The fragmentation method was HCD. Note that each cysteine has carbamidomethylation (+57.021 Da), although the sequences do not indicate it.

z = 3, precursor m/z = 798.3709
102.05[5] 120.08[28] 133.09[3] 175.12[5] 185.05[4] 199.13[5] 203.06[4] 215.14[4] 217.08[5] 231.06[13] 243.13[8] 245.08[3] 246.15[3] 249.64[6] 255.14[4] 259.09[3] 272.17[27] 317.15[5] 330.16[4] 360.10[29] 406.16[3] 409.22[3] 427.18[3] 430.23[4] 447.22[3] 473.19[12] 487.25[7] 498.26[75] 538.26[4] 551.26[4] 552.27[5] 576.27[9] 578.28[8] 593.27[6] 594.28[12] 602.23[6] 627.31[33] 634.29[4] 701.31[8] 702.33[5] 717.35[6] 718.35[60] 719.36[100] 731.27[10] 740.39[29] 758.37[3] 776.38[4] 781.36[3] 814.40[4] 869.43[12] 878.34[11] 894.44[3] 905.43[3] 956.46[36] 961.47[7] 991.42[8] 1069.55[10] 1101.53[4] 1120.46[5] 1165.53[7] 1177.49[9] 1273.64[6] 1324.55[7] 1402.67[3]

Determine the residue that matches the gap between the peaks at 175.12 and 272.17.
A gap of 97.05 fits proline (P), residue mass 97.05.

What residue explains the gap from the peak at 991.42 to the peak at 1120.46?
The match is glutamate (E): gap 129.04, residue mass 129.04.

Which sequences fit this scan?
DDEIEEFLEGFLSELEPEPR, firm, 99%

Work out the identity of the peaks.
175.12 is y1 | 272.17 is y2 | 498.26 is y4 | 249.64 is y4++ | 627.31 is y5 | 740.39 is y6 | 869.43 is y7 | 956.46 is y8 | 1069.55 is y9 | 1273.64 is y11 | 1402.67 is y12 | 231.06 is b2 | 360.10 is b3 | 473.19 is b4 | 602.23 is b5 | 731.27 is b6 | 878.34 is b7 | 991.42 is b8 | 1120.46 is b9 | 1177.49 is b10 | 1324.55 is b11 | 255.14 is y2-NH3 | 203.06 is a2 | 215.14 is internal EI-CO | 217.08 is internal SE | 243.13 is internal EI | 245.08 is internal DE | 259.09 is internal EE | 330.16 is internal LSE | 406.16 is internal EEF | 447.22 is internal FLEG | 102.05 is imm(E) | 120.08 is imm(F)

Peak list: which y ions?
y1, y2, y4, y5, y6, y7, y8, y9, y11 and y12.

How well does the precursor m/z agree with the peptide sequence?
The mass error is -2.1 ppm, as the calculated m/z is 798.3725.

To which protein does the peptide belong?
Adipocyte enhancer-binding protein 1 (AEBP1, Q8IUX7), residues 31 to 50.

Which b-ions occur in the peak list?
b2, b3, b4, b5, b6, b7, b8, b9, b10 and b11.